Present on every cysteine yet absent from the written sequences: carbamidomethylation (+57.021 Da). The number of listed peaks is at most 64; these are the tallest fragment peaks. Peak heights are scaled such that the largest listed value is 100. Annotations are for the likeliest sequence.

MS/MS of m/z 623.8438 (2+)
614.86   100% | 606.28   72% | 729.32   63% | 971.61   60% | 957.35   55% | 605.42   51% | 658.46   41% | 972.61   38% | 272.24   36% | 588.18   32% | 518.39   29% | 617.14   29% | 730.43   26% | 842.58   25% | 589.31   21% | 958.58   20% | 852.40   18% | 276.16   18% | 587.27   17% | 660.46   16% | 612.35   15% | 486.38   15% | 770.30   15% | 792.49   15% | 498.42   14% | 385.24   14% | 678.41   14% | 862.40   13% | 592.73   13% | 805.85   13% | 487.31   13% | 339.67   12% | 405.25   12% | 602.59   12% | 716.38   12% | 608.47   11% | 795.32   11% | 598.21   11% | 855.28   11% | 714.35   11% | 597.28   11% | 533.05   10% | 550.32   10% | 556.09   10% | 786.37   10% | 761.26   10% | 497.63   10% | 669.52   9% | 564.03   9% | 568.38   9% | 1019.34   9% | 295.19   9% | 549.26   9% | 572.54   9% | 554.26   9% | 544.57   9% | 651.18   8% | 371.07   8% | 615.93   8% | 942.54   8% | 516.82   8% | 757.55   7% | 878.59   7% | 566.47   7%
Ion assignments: 272.24 [y2 +PR], 385.24 [y3 +I], 486.38 [y4 +T], 587.27 [y5 +T], 658.46 [y6 +A], 729.32 [y7 +A], 842.58 [y8 +L], 971.61 [y9 +E], 276.16 [b2 +FQ], 405.25 [b3 +E], 518.39 [b4 +L], 660.46 [b6 +AA], 862.40 [b8 +TT], 614.86 [precursor-H2O 2+], 730.43 [y7 isotope], 972.61 [y9 isotope]
Ranked matches:
* FQELAATTIPR (prob. 0.99)
PTMs: none; Molecular formula: C56H91N15O17; Theoretical neutral mass: 1245.6717 Da; Mass error: +1.1 ppm; Explained intensity: 42%; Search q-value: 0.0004; Protein's organism: Ceratopteris richardii; Residues whose order the peaks leave open: F1-Q2, P10-R11

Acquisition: Sample source (organism): Ceratopteris richardii. Native protein complexes of fern (Ceratopteris richardii) frond extract were separated by size exclusion chromatography to profile co-fractionating proteins. Runs are consecutive fractions of a single separation, with no treatment comparison. Conditions of this sample: run type: fraction series; material: frond extract; extract: native extract, size exclusion chromatography. Proteins were subjected to digestion with trypsin. The peptides were measured on Orbitrap Fusion. Expect fragment mass errors of up to 0.5 m/z.